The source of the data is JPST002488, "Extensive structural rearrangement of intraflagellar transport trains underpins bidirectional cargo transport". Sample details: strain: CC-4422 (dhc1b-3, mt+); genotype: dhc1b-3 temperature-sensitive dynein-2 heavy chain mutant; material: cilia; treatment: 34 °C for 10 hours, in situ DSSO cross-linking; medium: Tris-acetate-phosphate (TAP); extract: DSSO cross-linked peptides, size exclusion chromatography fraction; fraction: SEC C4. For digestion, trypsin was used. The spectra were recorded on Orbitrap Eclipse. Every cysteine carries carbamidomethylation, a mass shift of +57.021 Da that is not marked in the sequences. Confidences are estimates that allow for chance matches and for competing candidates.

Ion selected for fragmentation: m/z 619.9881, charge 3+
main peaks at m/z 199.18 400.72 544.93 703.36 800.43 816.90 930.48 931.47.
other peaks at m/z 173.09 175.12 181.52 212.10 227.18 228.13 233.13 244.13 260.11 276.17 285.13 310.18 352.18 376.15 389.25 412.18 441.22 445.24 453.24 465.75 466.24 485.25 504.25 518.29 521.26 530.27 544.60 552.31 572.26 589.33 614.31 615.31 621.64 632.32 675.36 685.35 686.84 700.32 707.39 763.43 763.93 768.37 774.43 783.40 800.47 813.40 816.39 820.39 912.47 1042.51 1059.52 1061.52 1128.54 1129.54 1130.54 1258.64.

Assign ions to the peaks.
310.18  y2
441.22  y3
572.26  y4
700.32  y5
813.40  y6
912.47  y7
521.26  y8++
1128.54  y9
816.39  y13++
544.60  y13+++
227.18  b2
800.43  b7-NH3
400.72  b7-NH3++
199.18  a2
614.31  p-NH3+++
376.15  internal-PYD
504.25  internal-PYDK

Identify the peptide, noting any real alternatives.
IIPYDKSEVIQMMYK, probability 99%
Another precursor seems to contribute: HFVTFAVQMPNAEITR (3+, m/z 620.99): y1 175.12, y2 276.17, b2 285.13, y3 389.25, b4 485.25, y4 518.29, y5 589.33, b5 632.32, b6 703.36, b8 930.48, y8 931.47, y9 1059.52, b9 1061.52